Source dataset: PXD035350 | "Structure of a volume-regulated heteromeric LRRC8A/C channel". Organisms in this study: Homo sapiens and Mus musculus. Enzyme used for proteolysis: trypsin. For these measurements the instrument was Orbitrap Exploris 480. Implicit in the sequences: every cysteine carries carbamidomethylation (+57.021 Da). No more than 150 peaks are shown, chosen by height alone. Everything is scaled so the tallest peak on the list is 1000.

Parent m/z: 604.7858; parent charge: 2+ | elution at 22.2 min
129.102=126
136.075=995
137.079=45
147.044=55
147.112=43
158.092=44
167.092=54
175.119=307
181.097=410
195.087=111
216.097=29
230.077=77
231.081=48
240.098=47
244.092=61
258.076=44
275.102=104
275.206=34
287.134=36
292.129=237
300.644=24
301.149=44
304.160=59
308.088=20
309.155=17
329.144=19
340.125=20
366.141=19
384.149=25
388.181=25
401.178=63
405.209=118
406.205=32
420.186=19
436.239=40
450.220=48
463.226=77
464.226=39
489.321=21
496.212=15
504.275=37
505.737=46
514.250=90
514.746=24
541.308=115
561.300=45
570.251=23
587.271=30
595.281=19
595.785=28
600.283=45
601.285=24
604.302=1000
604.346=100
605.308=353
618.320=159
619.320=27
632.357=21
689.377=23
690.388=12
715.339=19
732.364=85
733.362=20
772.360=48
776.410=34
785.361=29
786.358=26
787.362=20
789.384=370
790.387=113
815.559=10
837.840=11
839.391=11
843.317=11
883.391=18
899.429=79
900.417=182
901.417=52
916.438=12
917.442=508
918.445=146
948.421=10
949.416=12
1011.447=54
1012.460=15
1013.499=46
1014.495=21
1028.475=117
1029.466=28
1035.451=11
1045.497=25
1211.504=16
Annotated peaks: 175.119 (y1 +R), 304.160 (y2 +E), 405.209 (y3 +T), 504.275 (y4 +V), 561.300 (y5 +G), 618.320 (y6 +G), 732.364 (y7 +N), 789.384 (y8 +G), 917.442 (y9 +Q), 1045.497 (y10 +Q), 292.129 (b2 +YQ), 420.186 (b3 +Q), 158.092 (y1-NH3), 287.134 (y2-NH3), 388.181 (y3-NH3), 301.149 (y6-NH3++), 715.339 (y7-NH3), 772.360 (y8-NH3), 899.429 (y9-H2O), 900.417 (y9-NH3), 450.220 (y9-H2O++), 1028.475 (y10-NH3), 514.250 (y10-H2O++), 275.102 (b2-NH3), 595.785 (parent-H2O++), 136.075 (imm Y), 137.079 (imm Y isotope), 619.320 (y6 isotope), 733.362 (y7 isotope), 790.387 (y8 isotope), 901.417 (y9-NH3 isotope), 918.445 (y9 isotope)
Proposed sequence: YQQGNGGVTER (very strong, 99%)
Modifications: none; Precursor error: -0.9 ppm; Matched intensity: 53%; Bond coverage: 10 of 10; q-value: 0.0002; Measured neutral mass: 1207.557 Da; Residues the ladder does not order: none
Further peaks fit a co-eluting peptide: HGSSSGSSSSYGQHGSGSR [z=3] - 195.087 (b2), 406.205 (y4), 463.226 (y5), 600.283 (y6), 785.361 (y8), 948.421 (y9)